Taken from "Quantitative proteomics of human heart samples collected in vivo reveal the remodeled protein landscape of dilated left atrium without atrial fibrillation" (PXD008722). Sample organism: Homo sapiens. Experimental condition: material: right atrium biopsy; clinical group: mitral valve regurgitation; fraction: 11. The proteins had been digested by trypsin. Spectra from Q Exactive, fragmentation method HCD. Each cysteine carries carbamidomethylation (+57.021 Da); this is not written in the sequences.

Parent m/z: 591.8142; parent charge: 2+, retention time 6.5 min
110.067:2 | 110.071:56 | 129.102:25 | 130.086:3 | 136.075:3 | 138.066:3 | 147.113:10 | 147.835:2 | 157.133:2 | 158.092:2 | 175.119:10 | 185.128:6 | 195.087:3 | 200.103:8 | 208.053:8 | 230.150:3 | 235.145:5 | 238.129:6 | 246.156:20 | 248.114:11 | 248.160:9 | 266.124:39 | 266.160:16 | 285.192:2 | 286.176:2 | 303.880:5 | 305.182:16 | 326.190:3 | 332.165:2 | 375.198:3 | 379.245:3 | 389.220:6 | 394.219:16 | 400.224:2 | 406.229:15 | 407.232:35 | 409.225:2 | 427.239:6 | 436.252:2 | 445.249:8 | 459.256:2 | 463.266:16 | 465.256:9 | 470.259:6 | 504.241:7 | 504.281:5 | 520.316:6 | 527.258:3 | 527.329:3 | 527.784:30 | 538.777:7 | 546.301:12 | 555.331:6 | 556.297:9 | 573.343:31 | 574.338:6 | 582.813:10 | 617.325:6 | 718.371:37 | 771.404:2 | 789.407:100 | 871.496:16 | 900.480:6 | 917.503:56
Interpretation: AGHKATLEEAR
Certainty: confident
Modified residues: none
Elemental formula: C49H83N17O17
Theoretical neutral mass: 1181.6153 Da
Precursor mass error: -1.2 ppm
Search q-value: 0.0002
Precursor neutral mass: 1181.614 Da
Order taken from the database: none
Fragment assignments: y7+ = 789.407 | Imm-H = 110.071 | y8+ = 917.503 | b3+ = 266.124 | y6+ = 718.371 | y9++ = 527.784 | y2+ = 246.156 | int. HK = 266.160 | b4+ = 394.219 | b3-H2O+ = 248.114 | prec-H2O++ = 582.813 | y1+ = 175.119 | y10++ = 556.297 | b5+ = 465.256 | y4+ = 504.241 | a3+ = 238.129 | y5+ = 617.325 | y8-NH3+ = 900.480 | y3+ = 375.198 | int. GH = 195.087 | y8++ = 459.256 | y1-NH3+ = 158.092 | y7-H2O+ = 771.404 | int. ATL = 286.176